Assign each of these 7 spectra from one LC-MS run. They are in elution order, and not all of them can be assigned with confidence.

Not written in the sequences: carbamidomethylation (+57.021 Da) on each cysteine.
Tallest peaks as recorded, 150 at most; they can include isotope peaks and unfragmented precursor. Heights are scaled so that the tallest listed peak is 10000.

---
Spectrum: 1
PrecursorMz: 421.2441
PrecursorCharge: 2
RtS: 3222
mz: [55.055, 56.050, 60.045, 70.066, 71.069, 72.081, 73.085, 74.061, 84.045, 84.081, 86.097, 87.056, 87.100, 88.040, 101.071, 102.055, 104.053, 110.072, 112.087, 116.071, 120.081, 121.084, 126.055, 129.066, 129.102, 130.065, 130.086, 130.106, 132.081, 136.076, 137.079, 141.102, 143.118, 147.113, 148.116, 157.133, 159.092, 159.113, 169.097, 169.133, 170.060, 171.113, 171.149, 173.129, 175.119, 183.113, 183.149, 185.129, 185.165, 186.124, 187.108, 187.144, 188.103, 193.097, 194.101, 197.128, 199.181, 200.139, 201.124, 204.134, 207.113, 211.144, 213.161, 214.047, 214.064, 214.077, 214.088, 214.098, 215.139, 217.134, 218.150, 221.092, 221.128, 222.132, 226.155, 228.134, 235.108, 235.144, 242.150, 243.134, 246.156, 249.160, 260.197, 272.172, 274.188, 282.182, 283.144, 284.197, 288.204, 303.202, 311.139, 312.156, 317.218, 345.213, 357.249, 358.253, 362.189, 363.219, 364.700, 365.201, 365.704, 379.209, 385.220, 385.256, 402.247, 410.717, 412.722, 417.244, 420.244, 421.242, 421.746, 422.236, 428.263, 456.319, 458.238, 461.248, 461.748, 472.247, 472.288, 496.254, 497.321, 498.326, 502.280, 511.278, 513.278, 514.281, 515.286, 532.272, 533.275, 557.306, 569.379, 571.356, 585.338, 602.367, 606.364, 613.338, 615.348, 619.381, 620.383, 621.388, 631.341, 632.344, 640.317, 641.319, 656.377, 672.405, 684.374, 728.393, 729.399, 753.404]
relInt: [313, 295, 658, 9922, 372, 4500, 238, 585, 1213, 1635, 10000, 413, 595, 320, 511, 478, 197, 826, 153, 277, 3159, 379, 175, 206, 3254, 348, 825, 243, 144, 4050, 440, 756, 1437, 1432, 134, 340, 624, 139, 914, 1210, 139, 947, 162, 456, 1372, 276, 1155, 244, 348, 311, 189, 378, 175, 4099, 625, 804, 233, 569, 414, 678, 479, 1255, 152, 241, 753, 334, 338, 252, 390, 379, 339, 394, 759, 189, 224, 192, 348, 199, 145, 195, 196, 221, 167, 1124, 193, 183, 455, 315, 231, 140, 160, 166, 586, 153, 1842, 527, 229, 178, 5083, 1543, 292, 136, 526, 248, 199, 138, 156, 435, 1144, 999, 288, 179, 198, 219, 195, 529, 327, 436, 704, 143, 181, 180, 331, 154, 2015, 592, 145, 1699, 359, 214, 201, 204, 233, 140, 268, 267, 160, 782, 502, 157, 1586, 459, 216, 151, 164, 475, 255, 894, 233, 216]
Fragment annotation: 70.07 = P immonium, 71.07 = P immonium M+1, 72.08 = V immonium, 73.09 = V immonium M+1, 84.05 = E-H2O immonium, 86.10 = L/I immonium, 87.10 = L/I immonium M+1, 88.04 = D immonium, 102.06 = E immonium, 112.09 = R-NH3 immonium, 169.13 = internal PV-CO, 175.12 = y1, 183.15 = a2, 197.13 = internal PV, 211.14 = b2, 215.14 = internal LE-CO, 243.13 = internal LE, 312.16 = internal PVD, 364.70 = y6++, 365.20 = y6++ M+1, 365.70 = y6++ M+2, 417.24 = y3, 421.24 = parent++, 421.75 = parent++ M+1, 532.27 = y4, 533.28 = y4 M+1, 631.34 = y5, 632.34 = y5 M+1, 728.39 = y6, 729.40 = y6 M+1
Rank 1: LPVDLER 65%; something else 35%

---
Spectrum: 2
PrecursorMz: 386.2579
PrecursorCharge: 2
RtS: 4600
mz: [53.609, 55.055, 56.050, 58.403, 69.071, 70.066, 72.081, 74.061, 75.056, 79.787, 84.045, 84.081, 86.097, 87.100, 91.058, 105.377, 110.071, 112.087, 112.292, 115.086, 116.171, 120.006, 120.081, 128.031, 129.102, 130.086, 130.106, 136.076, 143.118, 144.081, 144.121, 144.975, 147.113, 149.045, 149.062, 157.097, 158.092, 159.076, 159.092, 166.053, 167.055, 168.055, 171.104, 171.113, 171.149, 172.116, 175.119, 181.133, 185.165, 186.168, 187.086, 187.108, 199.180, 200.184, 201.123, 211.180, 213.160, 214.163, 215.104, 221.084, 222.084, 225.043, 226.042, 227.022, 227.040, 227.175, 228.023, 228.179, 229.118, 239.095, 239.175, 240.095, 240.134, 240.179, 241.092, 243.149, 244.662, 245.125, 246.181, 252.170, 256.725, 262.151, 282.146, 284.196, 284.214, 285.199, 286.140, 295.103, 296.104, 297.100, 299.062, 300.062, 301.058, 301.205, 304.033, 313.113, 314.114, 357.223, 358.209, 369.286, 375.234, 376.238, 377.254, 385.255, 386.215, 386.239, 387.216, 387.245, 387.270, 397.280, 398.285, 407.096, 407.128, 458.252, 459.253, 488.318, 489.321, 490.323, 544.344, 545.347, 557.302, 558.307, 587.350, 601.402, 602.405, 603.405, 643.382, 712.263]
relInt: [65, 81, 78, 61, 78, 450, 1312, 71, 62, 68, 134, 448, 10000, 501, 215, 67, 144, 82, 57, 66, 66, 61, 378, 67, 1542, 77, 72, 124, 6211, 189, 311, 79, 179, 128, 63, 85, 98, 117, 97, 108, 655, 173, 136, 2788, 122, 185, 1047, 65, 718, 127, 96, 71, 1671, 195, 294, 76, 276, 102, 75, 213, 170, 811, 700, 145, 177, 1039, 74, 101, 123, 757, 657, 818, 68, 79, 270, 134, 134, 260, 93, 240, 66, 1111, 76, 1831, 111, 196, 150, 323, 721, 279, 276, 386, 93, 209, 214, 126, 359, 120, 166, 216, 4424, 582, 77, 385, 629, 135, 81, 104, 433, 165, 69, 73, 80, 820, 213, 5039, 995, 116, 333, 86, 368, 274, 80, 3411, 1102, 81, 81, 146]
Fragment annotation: 86.10 = L/I immonium, 87.10 = L/I immonium M+1, 112.09 = R-NH3 immonium, 143.12 = a2, 144.12 = a2 M+1, 158.09 = y1-NH3, 171.11 = b2, 172.12 = b2 M+1, 175.12 = y1, 199.18 = internal LL-CO, 200.18 = internal LL-CO M+1, 201.12 = internal LS, 227.18 = internal LL, 228.18 = internal LL M+1, 244.66 = y4++, 245.13 = y2-NH3, 262.15 = y2, 284.20 = b3, 285.20 = b3 M+1, 301.21 = y5++, 357.22 = y3-H2O, 358.21 = y3-NH3, 369.29 = a4, 375.23 = y3, 376.24 = y3 M+1, 377.25 = parent-H2O++, 397.28 = b4, 398.29 = b4 M+1, 488.32 = y4, 489.32 = y4 M+1, 490.32 = y4 M+2, 601.40 = y5, 602.41 = y5 M+1, 603.41 = y5 M+2
Rank 1: GLLLLSR 70%; something else 30%

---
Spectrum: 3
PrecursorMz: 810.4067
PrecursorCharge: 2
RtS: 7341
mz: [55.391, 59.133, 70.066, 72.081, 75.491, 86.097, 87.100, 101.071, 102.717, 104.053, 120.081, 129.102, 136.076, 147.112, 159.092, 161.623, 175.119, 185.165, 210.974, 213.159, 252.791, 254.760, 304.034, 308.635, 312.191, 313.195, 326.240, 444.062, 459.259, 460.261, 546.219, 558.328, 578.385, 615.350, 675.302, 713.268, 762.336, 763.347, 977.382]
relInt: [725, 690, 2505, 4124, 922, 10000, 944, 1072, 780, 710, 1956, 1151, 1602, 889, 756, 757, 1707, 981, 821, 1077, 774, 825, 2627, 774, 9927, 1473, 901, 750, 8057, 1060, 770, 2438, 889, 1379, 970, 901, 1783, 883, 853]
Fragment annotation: no ion series assigned
Rank 1: no peptide assigned

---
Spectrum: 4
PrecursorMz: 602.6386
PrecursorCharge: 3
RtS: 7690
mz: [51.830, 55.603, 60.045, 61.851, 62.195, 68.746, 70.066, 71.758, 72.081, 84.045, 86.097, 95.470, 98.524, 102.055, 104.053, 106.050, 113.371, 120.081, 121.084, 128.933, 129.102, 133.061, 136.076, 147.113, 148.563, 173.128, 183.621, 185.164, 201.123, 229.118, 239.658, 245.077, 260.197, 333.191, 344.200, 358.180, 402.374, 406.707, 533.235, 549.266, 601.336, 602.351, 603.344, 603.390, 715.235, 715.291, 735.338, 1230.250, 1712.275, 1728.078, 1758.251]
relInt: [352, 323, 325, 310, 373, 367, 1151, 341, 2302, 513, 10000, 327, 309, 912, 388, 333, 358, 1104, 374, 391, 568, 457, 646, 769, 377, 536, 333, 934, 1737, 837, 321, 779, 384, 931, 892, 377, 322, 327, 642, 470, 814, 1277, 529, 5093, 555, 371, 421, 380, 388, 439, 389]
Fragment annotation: no ion series assigned
Rank 1: no peptide assigned

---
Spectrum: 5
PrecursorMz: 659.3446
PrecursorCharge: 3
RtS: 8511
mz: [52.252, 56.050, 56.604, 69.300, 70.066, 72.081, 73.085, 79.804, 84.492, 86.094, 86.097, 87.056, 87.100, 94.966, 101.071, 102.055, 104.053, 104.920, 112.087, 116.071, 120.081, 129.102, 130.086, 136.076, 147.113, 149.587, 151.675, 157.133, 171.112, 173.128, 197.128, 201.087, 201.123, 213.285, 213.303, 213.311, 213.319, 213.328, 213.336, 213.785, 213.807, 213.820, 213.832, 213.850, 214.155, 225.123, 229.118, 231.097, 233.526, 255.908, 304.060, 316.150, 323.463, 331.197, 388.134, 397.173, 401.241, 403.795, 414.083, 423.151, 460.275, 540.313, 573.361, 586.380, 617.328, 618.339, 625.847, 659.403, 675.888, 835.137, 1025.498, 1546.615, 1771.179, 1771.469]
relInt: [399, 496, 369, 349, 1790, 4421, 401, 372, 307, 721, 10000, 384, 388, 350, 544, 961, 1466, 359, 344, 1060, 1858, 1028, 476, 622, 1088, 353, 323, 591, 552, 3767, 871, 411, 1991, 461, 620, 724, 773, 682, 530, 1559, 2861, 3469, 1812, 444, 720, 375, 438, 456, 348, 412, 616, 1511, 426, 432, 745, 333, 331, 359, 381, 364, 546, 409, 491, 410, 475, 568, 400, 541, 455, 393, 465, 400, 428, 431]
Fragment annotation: no ion series assigned
Rank 1: unknown

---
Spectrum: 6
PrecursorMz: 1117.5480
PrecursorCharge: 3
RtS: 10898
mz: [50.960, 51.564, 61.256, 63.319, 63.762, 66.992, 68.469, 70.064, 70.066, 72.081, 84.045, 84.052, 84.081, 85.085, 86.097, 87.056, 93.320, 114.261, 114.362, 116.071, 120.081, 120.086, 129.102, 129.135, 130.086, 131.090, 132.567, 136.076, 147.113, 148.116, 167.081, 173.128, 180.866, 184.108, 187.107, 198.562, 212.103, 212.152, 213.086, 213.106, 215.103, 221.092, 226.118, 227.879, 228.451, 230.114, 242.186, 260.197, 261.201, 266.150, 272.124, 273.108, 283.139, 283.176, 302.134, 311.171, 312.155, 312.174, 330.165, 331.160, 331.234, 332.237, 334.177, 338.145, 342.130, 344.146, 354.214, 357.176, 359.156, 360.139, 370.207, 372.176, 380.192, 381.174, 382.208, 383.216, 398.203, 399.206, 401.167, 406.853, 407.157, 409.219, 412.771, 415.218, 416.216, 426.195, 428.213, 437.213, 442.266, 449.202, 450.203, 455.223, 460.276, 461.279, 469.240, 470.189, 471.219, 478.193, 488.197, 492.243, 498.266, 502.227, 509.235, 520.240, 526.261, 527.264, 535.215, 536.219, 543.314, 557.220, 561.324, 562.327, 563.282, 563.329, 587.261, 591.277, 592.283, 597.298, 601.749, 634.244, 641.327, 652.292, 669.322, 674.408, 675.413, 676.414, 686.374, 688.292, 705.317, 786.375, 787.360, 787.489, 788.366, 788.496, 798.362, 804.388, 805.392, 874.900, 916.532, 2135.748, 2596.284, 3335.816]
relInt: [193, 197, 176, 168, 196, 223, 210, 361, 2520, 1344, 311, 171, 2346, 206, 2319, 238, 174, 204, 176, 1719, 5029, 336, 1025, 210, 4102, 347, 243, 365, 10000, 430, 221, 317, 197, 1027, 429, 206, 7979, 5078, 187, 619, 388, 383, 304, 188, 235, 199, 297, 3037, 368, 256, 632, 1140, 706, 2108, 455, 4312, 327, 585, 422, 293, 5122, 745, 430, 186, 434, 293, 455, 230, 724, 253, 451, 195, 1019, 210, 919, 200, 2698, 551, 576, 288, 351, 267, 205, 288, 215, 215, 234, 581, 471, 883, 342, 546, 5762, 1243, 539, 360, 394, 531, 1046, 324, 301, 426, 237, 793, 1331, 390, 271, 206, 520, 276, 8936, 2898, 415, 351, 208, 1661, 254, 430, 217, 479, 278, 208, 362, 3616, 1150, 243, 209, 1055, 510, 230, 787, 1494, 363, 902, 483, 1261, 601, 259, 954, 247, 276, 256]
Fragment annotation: no ion series assigned
Rank 1: no peptide assigned

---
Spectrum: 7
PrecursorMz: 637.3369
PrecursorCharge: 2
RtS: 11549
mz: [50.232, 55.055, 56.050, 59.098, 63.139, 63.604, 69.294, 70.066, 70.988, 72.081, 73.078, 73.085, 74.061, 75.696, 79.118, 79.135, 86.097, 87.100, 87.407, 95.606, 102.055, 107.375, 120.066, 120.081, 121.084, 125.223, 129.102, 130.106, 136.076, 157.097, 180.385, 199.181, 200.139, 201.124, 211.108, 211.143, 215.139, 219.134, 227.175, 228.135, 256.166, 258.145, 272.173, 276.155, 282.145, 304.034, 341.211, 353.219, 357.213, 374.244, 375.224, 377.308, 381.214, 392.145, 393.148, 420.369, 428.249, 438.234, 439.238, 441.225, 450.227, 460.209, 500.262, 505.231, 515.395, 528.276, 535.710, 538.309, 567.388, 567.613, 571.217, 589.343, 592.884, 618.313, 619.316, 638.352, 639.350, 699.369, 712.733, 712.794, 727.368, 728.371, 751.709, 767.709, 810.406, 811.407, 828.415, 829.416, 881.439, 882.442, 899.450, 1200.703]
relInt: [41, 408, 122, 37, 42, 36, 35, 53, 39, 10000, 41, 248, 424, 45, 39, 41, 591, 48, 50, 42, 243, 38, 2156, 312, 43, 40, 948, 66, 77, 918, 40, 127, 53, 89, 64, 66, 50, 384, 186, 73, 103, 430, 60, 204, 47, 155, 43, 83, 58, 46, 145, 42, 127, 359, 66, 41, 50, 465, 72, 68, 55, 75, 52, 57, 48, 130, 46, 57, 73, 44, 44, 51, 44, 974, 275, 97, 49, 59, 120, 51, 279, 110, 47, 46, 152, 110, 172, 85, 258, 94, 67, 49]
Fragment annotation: no ion series assigned
Rank 1: no confident match

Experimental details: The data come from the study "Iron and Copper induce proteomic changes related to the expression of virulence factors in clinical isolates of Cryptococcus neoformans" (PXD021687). The sample is from Cryptococcus neoformans VNI. Sample details: strain: clinical isolate 2807 (VNI); material: cytoplasmic protein extract of yeast cells; medium: minimal medium. Proteolysis was carried out with trypsin. Acquisition instrument: Q Exactive HF.